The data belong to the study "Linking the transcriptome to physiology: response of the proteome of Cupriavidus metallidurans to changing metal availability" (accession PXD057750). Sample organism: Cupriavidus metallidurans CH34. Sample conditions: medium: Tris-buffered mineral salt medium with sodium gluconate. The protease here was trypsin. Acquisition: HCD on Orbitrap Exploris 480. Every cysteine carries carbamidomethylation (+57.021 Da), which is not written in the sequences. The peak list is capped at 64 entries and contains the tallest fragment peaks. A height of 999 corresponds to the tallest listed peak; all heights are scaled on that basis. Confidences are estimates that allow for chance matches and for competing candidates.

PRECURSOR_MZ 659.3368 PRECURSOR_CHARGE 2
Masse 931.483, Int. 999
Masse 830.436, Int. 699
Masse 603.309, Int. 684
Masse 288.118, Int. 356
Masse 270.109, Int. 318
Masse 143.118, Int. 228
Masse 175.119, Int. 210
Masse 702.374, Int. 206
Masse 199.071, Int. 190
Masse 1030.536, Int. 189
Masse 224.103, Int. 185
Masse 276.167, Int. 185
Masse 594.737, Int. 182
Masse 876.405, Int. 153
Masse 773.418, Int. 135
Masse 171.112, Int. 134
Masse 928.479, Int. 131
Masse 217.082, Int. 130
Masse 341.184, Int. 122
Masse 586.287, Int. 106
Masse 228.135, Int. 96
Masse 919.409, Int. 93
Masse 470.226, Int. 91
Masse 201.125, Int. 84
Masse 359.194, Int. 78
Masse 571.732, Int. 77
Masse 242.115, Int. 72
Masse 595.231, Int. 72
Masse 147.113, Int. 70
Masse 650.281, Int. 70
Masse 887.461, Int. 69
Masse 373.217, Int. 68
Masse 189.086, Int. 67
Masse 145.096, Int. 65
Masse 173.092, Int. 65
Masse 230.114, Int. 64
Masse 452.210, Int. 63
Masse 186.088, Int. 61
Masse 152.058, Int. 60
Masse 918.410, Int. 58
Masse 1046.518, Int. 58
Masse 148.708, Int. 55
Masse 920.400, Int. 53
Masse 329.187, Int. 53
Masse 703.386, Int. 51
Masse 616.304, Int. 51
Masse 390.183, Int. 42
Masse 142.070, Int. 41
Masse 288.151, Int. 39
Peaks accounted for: internal AV-CO at 143.118, internal AV at 171.112, y1 at 175.119, a2 at 189.086, b2-H2O at 199.071, internal VT at 201.125, b2 at 217.082, internal GAV at 228.135, internal TGA at 230.114, b3-H2O at 270.109, y2 at 276.167, b3 at 288.118, internal SAVT at 359.194, b5-H2O at 470.226, y5-NH3 at 586.287, y5 at 603.309, y6 at 702.374, y7 at 773.418, y8 at 830.436, y9 at 931.483
Best hit: ESAVTGAVPTETR, 99%
Modifications: none; Error: +1.4 ppm; Intensity explained: 68%; Bonds covered: 9 of 12; From protein: Lysophospholipase (pldB, Q1LHI2); Protein's organism: Cupriavidus metallidurans; Neutral mass: 1316.659 Da